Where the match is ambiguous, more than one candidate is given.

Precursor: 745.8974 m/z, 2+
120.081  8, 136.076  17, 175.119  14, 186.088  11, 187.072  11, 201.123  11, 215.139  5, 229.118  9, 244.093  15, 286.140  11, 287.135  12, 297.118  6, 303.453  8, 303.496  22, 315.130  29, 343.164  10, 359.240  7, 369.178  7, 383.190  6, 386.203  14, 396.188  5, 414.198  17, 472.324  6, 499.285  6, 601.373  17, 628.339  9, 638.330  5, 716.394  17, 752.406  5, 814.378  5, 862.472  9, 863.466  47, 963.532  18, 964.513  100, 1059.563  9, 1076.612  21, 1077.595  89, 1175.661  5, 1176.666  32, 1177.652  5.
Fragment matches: 964.513 (y8), 1077.595 (y9), 863.466 (y7), 1176.666 (y10), 315.130 (b4), 601.373 (y5), 414.198 (b5), 716.394 (y6), 244.093 (GGE internal), 175.119 (y1), 386.203 (a5), 287.135 (a4), 186.088 (b3), 286.140 (GEV internal), 201.123 (EV-CO internal), 187.072 (GE internal), 343.164 (GGEV internal), 229.118 (EV internal), 120.081 (imm. F), 359.240 (y3), 297.118 (b4-H2O), 472.324 (y4), 215.139 (LT internal), 396.188 (b5-H2O)
Match: AGGEVLTFDQ[Deamidated]LALR (99%)
Mods: deamidation on Q10
Molecular formula: C66H107N17O22
Monoisotopic mass: 1489.7777 Da
Precursor error: +1.7 ppm
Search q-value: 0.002
Protein: Large ribosomal subunit protein eL18 (RpL18, Q9VS34)
Protein positions: 116-129
Organism: Drosophila melanogaster
Measured neutral mass: 1489.780 Da
Order taken from the database: A1-G3, A12-L13

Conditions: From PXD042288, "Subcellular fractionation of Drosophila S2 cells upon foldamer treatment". In terms of species, the sample is from Drosophila melanogaster. Sample details: material: cultured cells; medium: Schneider's Drosophila medium; time: 48 h. Proteolytic enzyme: trypsin. Mass spectrometer Q Exactive HF, fragmentation HCD.